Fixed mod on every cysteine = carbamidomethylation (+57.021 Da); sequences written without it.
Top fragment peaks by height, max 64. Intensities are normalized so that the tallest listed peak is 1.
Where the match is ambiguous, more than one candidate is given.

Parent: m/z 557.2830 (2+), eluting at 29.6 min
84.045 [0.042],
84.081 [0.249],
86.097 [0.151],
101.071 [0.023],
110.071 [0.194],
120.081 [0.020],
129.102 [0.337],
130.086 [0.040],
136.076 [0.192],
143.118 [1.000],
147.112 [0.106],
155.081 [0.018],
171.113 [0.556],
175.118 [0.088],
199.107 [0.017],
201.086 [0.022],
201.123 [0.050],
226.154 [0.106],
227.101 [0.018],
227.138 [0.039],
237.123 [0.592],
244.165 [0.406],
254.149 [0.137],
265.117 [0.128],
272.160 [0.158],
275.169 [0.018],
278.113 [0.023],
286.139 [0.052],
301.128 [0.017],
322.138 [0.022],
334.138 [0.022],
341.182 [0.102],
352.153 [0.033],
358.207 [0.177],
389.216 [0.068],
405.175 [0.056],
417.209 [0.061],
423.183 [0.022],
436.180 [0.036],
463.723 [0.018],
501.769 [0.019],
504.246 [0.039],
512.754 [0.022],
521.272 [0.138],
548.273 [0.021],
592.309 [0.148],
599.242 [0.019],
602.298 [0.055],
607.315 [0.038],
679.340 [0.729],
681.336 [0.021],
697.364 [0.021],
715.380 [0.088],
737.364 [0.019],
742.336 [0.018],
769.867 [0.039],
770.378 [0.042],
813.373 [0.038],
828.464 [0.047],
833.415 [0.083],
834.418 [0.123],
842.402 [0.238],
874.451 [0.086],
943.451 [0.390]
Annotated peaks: 147.112: y1+, 244.165: y2+, 358.207: y3+, 521.272: y4+, 592.309: y5+, 679.340: y6+, 842.402: y7+, 943.451: y8+, 171.113: b2+, 272.160: b3+, 129.102: y1-H2O+, 130.086: y1-NH3+, 226.154: y2-H2O+, 227.138: y2-NH3+, 341.182: y3-NH3+, 512.754: y9-H2O++, 254.149: b3-H2O+, 417.209: b4-H2O+, 504.246: b5-H2O+, 143.118: a2+, 548.273: prec-H2O++, 201.123: int VT, 237.123: int TY-CO, 265.117: int TY, 278.113: int YN, 322.138: int YSA, 436.180: int SAYN, 84.081: Imm-K-NH3, 136.076: Imm-Y
Ranking:
- AVTYSAYNPK, confident, 99%
Formula: C51H76N12O16 | Calculated monoisotopic mass: 1112.5502 Da | Share of listed intensity explained: 79% | From protein: Serpin domain-containing protein (A0A7M7H1M7) | Position in protein: 358-367 | Neutral mass: 1112.551 Da | Order not fixed by the main ion series: A1-V2
Probable co-eluting peptide: ADVILNNQAR, charge 2, m/z 557.30; its peaks: 175.118: y1+, 286.139: b3+, 602.298: y5+, 715.380: y6+, 828.464: y7+

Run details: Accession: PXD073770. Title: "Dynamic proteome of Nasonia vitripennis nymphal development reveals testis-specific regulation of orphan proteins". Origin (species): Nasonia vitripennis. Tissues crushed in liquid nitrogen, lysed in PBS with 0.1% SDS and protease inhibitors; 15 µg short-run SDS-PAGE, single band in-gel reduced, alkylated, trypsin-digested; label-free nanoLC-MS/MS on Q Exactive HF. enzyme=trypsin. Instrument = Q Exactive HF.